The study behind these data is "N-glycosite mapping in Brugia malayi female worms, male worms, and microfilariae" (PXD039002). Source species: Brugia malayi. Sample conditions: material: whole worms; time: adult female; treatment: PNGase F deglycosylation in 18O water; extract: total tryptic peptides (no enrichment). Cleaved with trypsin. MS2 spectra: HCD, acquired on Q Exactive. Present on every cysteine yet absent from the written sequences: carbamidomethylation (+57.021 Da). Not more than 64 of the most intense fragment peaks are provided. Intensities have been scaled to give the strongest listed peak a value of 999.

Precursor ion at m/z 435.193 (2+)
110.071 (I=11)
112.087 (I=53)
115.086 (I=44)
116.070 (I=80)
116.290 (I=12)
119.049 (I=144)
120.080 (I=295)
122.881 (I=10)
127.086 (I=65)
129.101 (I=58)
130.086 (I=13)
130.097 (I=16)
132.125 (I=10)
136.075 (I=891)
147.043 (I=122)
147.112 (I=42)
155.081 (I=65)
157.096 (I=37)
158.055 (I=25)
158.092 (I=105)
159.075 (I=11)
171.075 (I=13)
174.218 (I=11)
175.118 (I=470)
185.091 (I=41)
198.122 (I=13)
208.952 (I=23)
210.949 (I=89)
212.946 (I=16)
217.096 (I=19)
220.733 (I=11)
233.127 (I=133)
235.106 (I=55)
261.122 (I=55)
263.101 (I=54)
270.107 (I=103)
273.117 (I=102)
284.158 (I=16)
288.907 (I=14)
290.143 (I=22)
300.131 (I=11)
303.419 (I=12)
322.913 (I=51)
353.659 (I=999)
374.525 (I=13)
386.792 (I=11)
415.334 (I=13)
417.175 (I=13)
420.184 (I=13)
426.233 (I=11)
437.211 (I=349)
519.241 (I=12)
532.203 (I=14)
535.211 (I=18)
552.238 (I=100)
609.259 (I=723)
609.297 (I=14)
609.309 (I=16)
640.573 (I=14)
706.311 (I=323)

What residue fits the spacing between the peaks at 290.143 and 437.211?
The observed gap, 147.068, agrees with the residue mass of phenylalanine (F), 147.068.

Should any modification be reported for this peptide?
Modifications to report: none.

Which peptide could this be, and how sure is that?
YPGDFDR - 0.99

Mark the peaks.
112.087 imm. R-NH3 | 120.080 imm. F | 127.086 int. PG-CO | 136.075 imm. Y | 155.081 int. PG | 158.092 y(1)-NH3+ | 175.118 y(1)+ | 233.127 a(2)+ | 235.106 int. DF-CO | 261.122 b(2)+ | 263.101 int. DF | 270.107 int. PGD | 273.117 y(2)-NH3+ | 290.143 y(2)+ | 300.131 b(3)-H2O+ | 353.659 y(6)++ | 417.175 int. PGDF | 420.184 y(3)-NH3+ | 437.211 y(3)+ | 532.203 int. PGDFD | 535.211 y(4)-NH3+ | 552.238 y(4)+ | 609.259 y(5)+ | 706.311 y(6)+